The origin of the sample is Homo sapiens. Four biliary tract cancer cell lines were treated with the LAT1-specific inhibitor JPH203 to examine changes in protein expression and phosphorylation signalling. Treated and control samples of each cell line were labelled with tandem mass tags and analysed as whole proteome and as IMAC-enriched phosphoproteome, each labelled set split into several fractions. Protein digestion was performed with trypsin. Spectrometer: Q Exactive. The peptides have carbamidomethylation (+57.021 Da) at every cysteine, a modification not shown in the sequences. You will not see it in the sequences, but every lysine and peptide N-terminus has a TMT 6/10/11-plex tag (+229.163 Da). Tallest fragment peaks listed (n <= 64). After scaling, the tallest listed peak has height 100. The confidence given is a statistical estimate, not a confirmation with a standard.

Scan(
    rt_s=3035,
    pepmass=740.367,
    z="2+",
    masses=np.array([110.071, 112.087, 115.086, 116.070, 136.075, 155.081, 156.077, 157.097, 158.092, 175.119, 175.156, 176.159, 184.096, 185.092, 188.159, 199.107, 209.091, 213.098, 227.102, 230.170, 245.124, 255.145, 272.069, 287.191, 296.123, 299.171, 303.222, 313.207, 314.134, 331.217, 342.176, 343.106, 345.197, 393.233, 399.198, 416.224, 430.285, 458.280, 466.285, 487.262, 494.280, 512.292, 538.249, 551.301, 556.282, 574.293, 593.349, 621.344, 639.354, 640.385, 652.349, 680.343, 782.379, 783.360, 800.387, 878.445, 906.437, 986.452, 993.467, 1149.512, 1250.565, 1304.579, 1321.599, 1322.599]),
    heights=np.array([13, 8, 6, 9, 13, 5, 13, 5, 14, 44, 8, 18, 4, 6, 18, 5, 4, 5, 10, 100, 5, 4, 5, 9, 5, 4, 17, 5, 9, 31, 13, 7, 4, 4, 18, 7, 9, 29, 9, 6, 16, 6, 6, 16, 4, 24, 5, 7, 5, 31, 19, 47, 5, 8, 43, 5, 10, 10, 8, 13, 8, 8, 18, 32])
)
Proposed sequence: TYGEPESAGPSR (confidence 0.99)
Theoretical neutral mass: 1478.7204 Da
Backbone bonds with an ion: 8 of 11
Source protein: Emerin (EMD, P50402)
Measured neutral mass: 1478.719 Da
Stretches of unproven order: P5-E6, G9-S11
Explained peaks: 230.170 [whole tag], 680.343 [b4+], 175.119 [y1+], 800.387 [y8+], 331.217 [b1+], 574.293 [y6+], 652.349 [a4+], 399.198 [y4-NH3+], 303.222 [a1+], 551.301 [b3+], 494.280 [b2+], 158.092 [y1-NH3+], 136.075 [imm Y], 1149.512 [y11+], 342.176 [y3-NH3+], 227.102 [int. EP], 986.452 [y10+], 906.437 [b6+], 466.285 [a2+], 314.134 [int. PES], 112.087 [imm R-NH3], 993.467 [b7+], 783.360 [y8-NH3+], 416.224 [y4+], 185.092 [int. PS], 487.262 [y5+], 155.081 [int. GP], 157.097 [int. PS-CO], 245.124 [y2-NH3+], 782.379 [y8-H2O+], 296.123 [int. PES-H2O], 878.445 [a6+], 199.107 [int. EP-CO], 209.091 [int. EP-H2O], 556.282 [y6-H2O+]